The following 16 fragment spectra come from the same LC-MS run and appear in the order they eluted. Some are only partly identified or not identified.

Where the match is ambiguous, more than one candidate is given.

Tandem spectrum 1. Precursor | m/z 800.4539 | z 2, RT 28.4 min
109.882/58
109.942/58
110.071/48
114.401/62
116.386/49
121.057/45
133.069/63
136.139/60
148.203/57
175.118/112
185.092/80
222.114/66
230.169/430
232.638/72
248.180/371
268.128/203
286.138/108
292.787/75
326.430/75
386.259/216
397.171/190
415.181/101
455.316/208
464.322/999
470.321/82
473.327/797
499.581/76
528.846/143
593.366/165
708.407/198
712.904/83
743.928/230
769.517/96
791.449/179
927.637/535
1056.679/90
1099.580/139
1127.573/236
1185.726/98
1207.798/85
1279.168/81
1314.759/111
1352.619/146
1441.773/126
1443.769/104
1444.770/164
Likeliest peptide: [+42.0106]-AATEEEPK[+229.1629]PK[+229.1629] [very strong]
Labelled peaks:
mz,ion
185.09,b2
230.17,whole tag
268.13,b3-18
286.14,b3
397.17,b4-18
415.18,b4
455.32,y2-18
473.33,y2
528.85,y5^2
593.37,y6^2
708.41,y8^2
743.93,y9^2
791.45,precursor-18^2
927.64,y4
1056.68,y5
1099.58,a8
1127.57,b8
1185.73,y6
1314.76,y7

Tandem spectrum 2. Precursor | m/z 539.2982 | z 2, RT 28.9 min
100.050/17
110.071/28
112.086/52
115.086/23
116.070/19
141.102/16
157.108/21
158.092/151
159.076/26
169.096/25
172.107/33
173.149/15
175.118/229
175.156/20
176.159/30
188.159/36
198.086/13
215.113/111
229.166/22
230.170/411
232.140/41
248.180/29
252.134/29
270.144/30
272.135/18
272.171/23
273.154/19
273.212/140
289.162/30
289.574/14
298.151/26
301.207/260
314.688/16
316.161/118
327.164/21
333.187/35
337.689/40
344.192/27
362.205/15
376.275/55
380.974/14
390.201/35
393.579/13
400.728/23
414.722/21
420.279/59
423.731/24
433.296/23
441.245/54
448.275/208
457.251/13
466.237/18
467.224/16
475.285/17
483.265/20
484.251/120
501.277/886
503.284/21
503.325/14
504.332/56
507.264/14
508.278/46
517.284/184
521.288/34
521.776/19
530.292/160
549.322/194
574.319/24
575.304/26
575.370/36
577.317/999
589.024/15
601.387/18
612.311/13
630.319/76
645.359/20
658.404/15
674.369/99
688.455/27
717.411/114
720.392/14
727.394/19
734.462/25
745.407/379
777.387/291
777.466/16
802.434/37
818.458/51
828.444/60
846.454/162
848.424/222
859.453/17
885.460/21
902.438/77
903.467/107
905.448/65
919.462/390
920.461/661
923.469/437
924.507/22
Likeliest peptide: [+229.1629]-AFEPATGR [very strong]
Labelled peaks:
mz,ion
112.09,imm(R-17)
141.10,internal-PA-28
157.11,y1-18
158.09,y1-17
159.08,internal-TG
169.10,internal-PA
175.12,y1
215.11,y2-17
230.17,whole tag
232.14,y2
252.13,internal-PAT-18
270.14,internal-PAT
273.21,a1
301.21,b1
316.16,y3-17
327.16,internal-PATG
333.19,y3
420.28,a2
448.28,b2
483.27,y5-18
484.25,y5-17
501.28,y5
530.29,precursor-18^2
549.32,a3
577.32,b3
612.31,y6-18
630.32,y6
674.37,b4
717.41,a5
727.39,b5-18
745.41,b5
777.39,y7
818.46,a6
828.44,b6-18
846.45,b6
885.46,b7-18
903.47,b7

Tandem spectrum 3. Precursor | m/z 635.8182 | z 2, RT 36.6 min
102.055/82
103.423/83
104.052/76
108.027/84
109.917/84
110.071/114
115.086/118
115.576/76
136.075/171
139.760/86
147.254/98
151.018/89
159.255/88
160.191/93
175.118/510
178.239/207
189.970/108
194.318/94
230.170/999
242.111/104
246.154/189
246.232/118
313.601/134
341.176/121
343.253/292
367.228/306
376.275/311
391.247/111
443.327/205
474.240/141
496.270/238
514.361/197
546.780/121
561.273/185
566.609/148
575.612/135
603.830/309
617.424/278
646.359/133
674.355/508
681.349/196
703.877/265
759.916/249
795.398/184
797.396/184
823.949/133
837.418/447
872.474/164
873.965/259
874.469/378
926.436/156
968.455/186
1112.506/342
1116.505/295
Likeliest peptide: [+229.1629]-DESIYMQR [very strong]
Labelled peaks:
mz,ion
102.06,imm(E)
104.05,imm(M)
136.08,imm(Y)
175.12,y1
230.17,whole tag
474.24,b2
561.27,b3
646.36,a4
674.36,b4
797.40,y6
837.42,b5
926.44,y7
968.46,b6

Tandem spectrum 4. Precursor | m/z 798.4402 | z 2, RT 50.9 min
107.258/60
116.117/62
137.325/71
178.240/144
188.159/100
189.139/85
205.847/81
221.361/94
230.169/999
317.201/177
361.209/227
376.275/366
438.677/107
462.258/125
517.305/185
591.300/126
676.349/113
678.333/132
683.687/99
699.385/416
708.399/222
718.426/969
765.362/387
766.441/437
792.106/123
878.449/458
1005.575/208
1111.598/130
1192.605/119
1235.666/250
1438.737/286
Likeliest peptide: [+229.1629]-MTESSLPSASK[+229.1629] [very strong]
Labelled peaks:
mz,ion
230.17,whole tag
361.21,b1
376.28,y1
462.26,b2
591.30,b3
678.33,b4
718.43,y5
765.36,b5
878.45,b6
1005.58,y8
1235.67,y10

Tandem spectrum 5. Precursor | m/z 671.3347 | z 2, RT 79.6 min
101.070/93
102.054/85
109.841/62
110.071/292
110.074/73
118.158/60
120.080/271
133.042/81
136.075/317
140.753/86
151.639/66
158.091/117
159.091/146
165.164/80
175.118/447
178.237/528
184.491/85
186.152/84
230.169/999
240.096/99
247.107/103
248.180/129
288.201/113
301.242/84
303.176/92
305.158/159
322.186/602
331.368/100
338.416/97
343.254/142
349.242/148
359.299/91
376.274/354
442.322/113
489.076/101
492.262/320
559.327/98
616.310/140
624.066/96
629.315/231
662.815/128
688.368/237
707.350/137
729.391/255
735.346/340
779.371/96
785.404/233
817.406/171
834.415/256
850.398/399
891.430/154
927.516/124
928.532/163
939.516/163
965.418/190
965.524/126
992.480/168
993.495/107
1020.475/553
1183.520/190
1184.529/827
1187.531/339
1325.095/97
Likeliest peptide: [+229.1629]-FDNEVGEFR [very strong]
Labelled peaks:
mz,ion
102.05,imm(E)
120.08,imm(F)
158.09,y1-17
175.12,y1
230.17,whole tag
305.16,y2-17
322.19,y2
349.24,a1
492.26,b2
662.82,precursor-17^2
707.35,a4
735.35,b4
834.42,b5
850.40,y7
891.43,b6
965.42,y8
992.48,a7
1020.48,b7

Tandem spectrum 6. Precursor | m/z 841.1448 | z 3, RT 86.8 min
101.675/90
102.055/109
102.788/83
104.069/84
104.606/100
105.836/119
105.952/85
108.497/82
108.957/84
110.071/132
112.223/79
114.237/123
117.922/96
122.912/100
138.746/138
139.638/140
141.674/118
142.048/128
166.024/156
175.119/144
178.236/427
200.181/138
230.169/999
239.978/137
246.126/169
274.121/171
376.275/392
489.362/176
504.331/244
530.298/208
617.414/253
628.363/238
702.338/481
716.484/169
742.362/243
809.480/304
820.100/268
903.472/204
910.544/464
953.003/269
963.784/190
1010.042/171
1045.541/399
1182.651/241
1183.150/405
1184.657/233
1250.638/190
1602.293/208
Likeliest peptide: [+229.1629]-HYGDK[+229.1629]PVGMGGTFVIQK[+229.1629] [strong]
Labelled peaks:
mz,ion
110.07,imm(H)
230.17,whole tag
376.28,y1
504.33,y2
617.41,y3
628.36,b7^2
702.34,b4
716.48,y4
903.47,b13^2
910.54,y13^2
953.00,b14^2

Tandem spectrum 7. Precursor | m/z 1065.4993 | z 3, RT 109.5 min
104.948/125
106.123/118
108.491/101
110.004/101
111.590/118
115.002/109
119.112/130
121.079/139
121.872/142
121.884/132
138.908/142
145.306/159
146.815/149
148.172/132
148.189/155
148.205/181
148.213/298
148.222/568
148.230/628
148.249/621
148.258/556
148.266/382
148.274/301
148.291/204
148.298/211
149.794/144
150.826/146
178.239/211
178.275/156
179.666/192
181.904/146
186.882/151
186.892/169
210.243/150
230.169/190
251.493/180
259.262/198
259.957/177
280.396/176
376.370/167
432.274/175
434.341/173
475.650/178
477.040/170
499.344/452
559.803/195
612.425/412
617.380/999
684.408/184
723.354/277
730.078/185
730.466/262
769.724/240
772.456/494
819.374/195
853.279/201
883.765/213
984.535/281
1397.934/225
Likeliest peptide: [+229.1629]-AVVLC[+57.0215]PDAQSQC[+57.0215]PDGSTC[+57.0215]C[+57.0215]ELPSGK[+229.1629] [strong]
Labelled peaks:
mz,ion
230.17,whole tag
499.34,b3
612.43,b4
617.38,y4
730.47,y5
772.46,b5
984.54,b7

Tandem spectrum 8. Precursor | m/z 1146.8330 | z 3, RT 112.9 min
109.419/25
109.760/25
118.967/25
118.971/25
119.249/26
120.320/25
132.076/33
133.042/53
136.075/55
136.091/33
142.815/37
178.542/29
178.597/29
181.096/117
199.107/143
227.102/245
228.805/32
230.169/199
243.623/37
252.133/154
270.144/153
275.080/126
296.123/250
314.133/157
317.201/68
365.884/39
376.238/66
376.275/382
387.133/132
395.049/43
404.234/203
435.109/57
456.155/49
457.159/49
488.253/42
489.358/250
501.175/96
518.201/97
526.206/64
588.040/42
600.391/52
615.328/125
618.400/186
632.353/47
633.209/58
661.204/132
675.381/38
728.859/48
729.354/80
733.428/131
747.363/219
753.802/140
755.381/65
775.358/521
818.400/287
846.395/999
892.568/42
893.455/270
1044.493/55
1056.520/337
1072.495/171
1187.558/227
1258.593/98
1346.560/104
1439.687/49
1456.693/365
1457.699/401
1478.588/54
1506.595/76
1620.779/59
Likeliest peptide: [+229.1629]-SSPNC[+57.0215]APEC[+57.0215]NC[+57.0215]PESYPTAMYC[+57.0215]DELK[+229.1629] [very strong]
Labelled peaks:
mz,ion
133.04,imm(C(cam))
136.08,imm(Y)
181.10,internal-PT-18
199.11,internal-PT
227.10,internal-PE
230.17,whole tag
252.13,internal-PTA-18
270.14,internal-PTA
275.08,internal-NC[+57.0215]
296.12,internal-PES-18
314.13,internal-PES
317.20,b1
376.24,a2
376.28,y1
387.13,internal-PEC[+57.0215]
404.23,b2
435.11,internal-C[+57.0215]NC[+57.0215]
489.36,y2
501.18,internal-PEC[+57.0215]N
600.39,y3-18
615.33,b4
618.40,y3
661.20,internal-PEC[+57.0215]NC[+57.0215]
728.86,y10^2
729.35,y10^2 iso1
733.43,y4
747.36,a5
775.36,b5
818.40,a6
846.40,b6
893.46,y5
1044.49,a8
1056.52,y6
1072.50,b8
1187.56,y7
1258.59,y8
1346.56,b10
1456.69,y10
1457.70,y10 iso1
1478.59,a11
1506.60,b11

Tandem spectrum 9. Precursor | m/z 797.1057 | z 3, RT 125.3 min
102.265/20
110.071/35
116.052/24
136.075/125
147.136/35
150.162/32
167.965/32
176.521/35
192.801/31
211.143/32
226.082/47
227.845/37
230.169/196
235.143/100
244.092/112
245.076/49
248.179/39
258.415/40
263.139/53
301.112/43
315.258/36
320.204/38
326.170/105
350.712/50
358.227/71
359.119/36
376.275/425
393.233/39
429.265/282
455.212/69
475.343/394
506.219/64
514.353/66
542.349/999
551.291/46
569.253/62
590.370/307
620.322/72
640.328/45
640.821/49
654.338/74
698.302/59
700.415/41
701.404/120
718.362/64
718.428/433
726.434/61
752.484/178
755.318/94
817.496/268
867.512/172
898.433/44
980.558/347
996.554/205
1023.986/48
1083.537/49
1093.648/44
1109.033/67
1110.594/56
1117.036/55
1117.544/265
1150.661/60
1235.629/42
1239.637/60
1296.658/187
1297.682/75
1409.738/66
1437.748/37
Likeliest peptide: [+229.1629]-QAIPLDENEGIYVQDVK[+229.1629] [very strong]
Labelled peaks:
mz,ion
136.08,imm(Y)
211.14,internal-IP
226.08,internal-EN-18
230.17,whole tag
235.14,internal-YV-28
244.09,internal-EN
245.08,internal-DE
263.14,internal-YV
301.11,internal-NEG
326.17,internal-PLD
350.71,y4-18^2
358.23,b1
359.12,internal-DEN
376.28,y1
429.27,b2
455.21,internal-PLDE
475.34,y2
506.22,internal-YVQD
514.35,a3
542.35,b3
569.25,internal-PLDEN
590.37,y3
698.30,internal-PLDENE
700.42,y4-18
701.40,y4-17
718.43,y4
752.48,b5
817.50,y5
867.51,b6
980.56,y6
996.55,b7
1093.65,y7
1110.59,b8
1150.66,y8
1239.64,b9
1296.66,b10
1409.74,b11

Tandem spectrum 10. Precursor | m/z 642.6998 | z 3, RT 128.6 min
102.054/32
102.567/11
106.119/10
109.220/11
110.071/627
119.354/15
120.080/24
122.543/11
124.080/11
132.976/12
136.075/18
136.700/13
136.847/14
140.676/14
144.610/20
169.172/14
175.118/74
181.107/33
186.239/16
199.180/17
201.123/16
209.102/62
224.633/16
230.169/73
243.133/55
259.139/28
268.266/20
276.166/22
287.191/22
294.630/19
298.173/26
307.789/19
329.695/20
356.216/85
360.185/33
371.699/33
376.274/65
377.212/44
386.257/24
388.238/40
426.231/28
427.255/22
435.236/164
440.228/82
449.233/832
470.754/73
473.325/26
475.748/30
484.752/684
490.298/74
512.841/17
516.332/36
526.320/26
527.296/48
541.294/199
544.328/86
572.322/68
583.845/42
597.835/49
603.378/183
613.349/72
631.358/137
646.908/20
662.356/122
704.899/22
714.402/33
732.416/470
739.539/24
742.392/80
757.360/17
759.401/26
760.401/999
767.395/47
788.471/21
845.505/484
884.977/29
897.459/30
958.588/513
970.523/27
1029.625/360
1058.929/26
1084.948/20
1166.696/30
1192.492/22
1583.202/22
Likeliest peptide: [+229.1629]-GVGTSEHALIEILTTR [very strong]
Labelled peaks:
mz,ion
102.05,imm(E)
110.07,imm(H)
175.12,y1
181.11,internal-HA-28
209.10,internal-HA
230.17,whole tag
243.13,internal-IE
259.14,y2-17
276.17,y2
287.19,b1
356.22,internal-LIE
360.19,y3-17
377.21,y3
386.26,b2
427.26,internal-ALIE
440.23,b7-18^2
449.23,b7^2
475.75,b8-18^2
484.75,b8^2
490.30,y4
516.33,a4
526.32,b4-18
541.29,b9^2
544.33,b4
583.85,y10^2
597.84,b10^2
603.38,y5
613.35,b5-18
631.36,b5
662.36,b11^2
732.42,y6
742.39,b6-18
760.40,b6
845.51,y7
897.46,b7
958.59,y8
1029.63,y9

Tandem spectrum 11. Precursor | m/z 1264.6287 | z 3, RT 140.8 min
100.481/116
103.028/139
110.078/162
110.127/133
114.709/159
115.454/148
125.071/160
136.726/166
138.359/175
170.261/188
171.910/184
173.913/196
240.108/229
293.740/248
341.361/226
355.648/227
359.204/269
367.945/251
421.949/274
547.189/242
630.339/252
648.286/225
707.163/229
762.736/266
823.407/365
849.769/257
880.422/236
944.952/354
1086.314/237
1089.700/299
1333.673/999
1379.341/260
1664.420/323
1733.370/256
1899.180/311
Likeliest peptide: [+229.1629]-REDAITQQNTMQNEAASLLDPGSSYLLQEPSR [weak]
Labelled peaks:
mz,ion
359.20,y3
630.34,b3
823.41,b12^2
880.42,b13^2
944.95,b14^2
1333.67,y12

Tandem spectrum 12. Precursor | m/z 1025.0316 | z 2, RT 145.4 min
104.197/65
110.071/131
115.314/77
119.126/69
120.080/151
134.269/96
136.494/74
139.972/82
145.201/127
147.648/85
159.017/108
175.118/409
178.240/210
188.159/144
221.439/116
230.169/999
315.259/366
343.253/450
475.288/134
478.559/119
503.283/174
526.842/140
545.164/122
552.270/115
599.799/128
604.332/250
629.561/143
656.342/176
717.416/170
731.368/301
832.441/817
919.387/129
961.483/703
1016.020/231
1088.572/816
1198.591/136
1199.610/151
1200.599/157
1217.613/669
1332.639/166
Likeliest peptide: [+229.1629]-LC[+57.0215]TLDEPASLATMIER [strong]
Labelled peaks:
mz,ion
175.12,y1
230.17,whole tag
315.26,a1
343.25,b1
475.29,a2
503.28,b2
604.33,b3
717.42,b4
832.44,b5
961.48,b6
1016.02,precursor-18^2
1088.57,y10
1198.59,b9-18
1199.61,y11-18
1200.60,y11-17
1217.61,y11
1332.64,y12

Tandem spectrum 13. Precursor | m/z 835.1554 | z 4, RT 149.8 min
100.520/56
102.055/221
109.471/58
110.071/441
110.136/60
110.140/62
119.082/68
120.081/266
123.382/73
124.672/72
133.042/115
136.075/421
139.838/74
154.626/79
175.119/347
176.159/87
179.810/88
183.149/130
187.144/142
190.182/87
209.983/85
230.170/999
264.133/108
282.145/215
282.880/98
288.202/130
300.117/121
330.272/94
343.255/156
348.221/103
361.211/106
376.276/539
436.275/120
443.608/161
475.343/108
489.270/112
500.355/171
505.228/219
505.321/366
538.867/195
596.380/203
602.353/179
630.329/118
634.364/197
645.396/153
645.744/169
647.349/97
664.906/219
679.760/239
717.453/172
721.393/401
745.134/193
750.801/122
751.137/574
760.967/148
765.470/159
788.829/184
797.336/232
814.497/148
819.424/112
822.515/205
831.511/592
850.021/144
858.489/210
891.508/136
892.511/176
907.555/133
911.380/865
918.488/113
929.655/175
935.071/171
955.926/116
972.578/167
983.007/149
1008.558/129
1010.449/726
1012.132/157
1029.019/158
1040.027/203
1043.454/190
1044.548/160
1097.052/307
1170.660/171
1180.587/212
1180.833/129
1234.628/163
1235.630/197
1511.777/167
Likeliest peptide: [+229.1629]-C[+57.0215]DYENVPTTVFTPLEYGAC[+57.0215]GLSEEK[+229.1629] [strong]
Labelled peaks:
mz,ion
102.06,imm(E)
120.08,imm(F)
133.04,imm(C(cam))
136.08,imm(Y)
230.17,whole tag
376.28,y1
505.23,b2
505.32,y2
634.36,y3
721.39,y4
797.34,b4
891.51,y6
911.38,b5
1010.45,b6

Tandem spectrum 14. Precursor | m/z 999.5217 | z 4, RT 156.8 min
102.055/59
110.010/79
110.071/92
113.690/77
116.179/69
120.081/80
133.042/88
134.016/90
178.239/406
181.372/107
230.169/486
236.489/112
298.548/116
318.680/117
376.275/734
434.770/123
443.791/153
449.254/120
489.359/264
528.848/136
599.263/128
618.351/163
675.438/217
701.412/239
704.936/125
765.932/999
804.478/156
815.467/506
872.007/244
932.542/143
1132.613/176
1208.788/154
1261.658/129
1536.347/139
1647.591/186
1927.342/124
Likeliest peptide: [+229.1629]-K[+229.1629]ALDIGMVDEVLQSSGETEC[+57.0215]LEEAQEWLK[+229.1629] [strong]
Labelled peaks:
mz,ion
102.06,imm(E)
133.04,imm(C(cam))
230.17,whole tag
376.28,y1
443.79,b4^2
489.36,y2
528.85,b6^2
675.44,y3
701.41,b9^2
765.93,b10^2
804.48,y4
815.47,b11^2
872.01,b12^2
932.54,y5
1132.61,y7
1261.66,y8

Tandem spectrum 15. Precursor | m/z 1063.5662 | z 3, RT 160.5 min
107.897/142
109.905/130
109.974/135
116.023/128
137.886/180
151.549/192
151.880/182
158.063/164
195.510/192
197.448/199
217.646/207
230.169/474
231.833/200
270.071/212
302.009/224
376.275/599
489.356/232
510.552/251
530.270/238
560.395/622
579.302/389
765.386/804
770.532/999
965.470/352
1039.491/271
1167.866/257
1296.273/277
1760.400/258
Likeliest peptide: [+229.1629]-RIEDALDDSIGDVWDFNLDPIALK[+229.1629] [strong]
Labelled peaks:
mz,ion
230.17,whole tag
376.28,y1
489.36,y2
560.40,y3
579.30,b8^2
765.39,b12^2
770.53,y5
965.47,b15^2

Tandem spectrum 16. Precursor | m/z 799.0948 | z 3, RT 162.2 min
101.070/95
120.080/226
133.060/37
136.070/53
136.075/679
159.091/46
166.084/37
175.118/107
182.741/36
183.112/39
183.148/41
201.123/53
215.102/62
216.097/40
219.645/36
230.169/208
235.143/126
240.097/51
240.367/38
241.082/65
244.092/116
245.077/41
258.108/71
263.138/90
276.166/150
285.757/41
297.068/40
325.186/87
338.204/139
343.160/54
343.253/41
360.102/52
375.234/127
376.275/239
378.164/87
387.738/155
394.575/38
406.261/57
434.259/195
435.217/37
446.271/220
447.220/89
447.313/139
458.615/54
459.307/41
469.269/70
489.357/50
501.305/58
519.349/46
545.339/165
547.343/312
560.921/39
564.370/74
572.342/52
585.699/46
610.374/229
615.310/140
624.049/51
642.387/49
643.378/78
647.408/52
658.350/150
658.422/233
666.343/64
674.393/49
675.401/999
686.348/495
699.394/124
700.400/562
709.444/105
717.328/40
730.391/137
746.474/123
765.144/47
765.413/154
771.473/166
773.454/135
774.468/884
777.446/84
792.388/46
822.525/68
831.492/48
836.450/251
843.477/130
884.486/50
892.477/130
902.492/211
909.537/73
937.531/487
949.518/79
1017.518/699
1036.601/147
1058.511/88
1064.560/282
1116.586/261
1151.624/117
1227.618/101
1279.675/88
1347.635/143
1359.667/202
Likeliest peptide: [+229.1629]-GFIQVYVDQVDEDIVAVTR [very strong]
Labelled peaks:
mz,ion
101.07,imm(Q)
120.08,imm(F)
136.08,imm(Y)
175.12,y1
183.11,internal-VT-18
201.12,internal-VT
215.10,internal-VD
216.10,internal-DQ-28
230.17,whole tag
235.14,internal-VY-28
244.09,internal-DQ
245.08,internal-DE
263.14,internal-VY
276.17,y2
343.16,internal-VDQ
360.10,internal-DED
375.23,y3
378.16,internal-YVD
406.26,a2
434.26,b2
446.27,y4
519.35,a3
545.34,y5
547.34,b3
647.41,a4
658.42,y6
675.40,b4
746.47,a5
773.45,y7
774.47,b5
884.49,y8-18
902.49,y8
909.54,a6
937.53,b6
1017.52,y9
1036.60,b7
1116.59,y10
1151.62,b8
1227.62,y11-17
1279.68,b9
1359.67,y12

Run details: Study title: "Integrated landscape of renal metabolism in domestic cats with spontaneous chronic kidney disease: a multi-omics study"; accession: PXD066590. This sample is of Felis catus origin. Experimental condition: material: kidney cortex. Enzyme used for proteolysis: trypsin. Which instrument? Orbitrap Fusion Lumos.